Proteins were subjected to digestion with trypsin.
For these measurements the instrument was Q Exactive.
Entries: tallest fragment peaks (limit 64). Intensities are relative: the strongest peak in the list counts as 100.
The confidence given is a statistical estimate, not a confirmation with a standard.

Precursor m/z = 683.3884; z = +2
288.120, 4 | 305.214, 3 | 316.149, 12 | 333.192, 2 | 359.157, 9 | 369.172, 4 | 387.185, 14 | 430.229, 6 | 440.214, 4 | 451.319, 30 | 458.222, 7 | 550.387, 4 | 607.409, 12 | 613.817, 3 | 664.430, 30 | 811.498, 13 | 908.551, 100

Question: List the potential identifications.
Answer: TDVAAPFGGVK[+304.2071] (99%)

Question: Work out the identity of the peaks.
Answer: 305.214 is cleaved tag | 316.149 is b3 | 369.172 is b4-H2O | 387.185 is b4 | 430.229 is a5 | 440.214 is b5-H2O | 451.319 is y1 | 458.222 is b5 | 550.387 is y2 | 607.409 is y3 | 664.430 is y4 | 811.498 is y5 | 908.551 is y6

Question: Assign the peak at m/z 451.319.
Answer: The ion at m/z 451.319 is y1, corresponding to the last residue (K), charge 1+.

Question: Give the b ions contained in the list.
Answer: b3, b4 and b5.

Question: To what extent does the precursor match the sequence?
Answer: The expected m/z is 683.3885, making the error -0.2 ppm.

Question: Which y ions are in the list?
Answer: y1, y2, y3, y4, y5 and y6.